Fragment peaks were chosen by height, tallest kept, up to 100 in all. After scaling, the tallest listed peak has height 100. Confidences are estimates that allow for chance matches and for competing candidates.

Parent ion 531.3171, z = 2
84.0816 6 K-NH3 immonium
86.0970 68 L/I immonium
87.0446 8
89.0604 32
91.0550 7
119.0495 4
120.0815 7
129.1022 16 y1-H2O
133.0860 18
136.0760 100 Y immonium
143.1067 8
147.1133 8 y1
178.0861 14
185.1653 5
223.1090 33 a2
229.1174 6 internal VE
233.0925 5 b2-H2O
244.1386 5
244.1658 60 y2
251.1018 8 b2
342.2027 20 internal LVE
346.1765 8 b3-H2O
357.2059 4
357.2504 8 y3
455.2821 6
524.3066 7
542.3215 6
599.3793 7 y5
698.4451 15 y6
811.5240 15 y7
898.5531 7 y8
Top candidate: YSLVELLPK (near certain)
PTMs: none
Elemental formula: C51H84N10O14
Calculated mass: 1060.6168 Da
Mass error: +2.6 ppm

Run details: Sample conditions: organism: Anoplocephala perfoliata; material: excretory-secretory products (culture supernatant of adult worms); medium: supplemented DMEM; time: 5 h in vitro maintenance. Digest: trypsin. Instrument = Q Exactive HF.